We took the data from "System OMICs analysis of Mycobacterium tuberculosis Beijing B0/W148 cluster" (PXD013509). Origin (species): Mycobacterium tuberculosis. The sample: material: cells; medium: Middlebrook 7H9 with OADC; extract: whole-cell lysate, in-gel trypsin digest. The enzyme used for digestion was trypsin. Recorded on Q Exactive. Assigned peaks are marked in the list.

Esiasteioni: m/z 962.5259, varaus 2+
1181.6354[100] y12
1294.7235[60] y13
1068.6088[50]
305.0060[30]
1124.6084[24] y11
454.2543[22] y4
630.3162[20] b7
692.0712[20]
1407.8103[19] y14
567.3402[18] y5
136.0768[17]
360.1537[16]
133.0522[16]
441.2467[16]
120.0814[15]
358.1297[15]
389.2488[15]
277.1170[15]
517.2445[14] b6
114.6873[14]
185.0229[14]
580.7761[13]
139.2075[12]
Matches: {"GGLTGMLLGSVSNAVLHAAR": "fairly high, 90%"}
Mods: none; Formula: C82H142N26O25S; Calculated mass: 1923.0360 Da; Error: +0.6 ppm; Matched intensity: 50%; Protein match: Universal stress protein Rv2005c (Rv2005c, P9WLN1); Species: Mycobacterium tuberculosis; Measured neutral mass: 1923.037 Da; Order taken from the database: G1-M6, S10-V15, H17-R20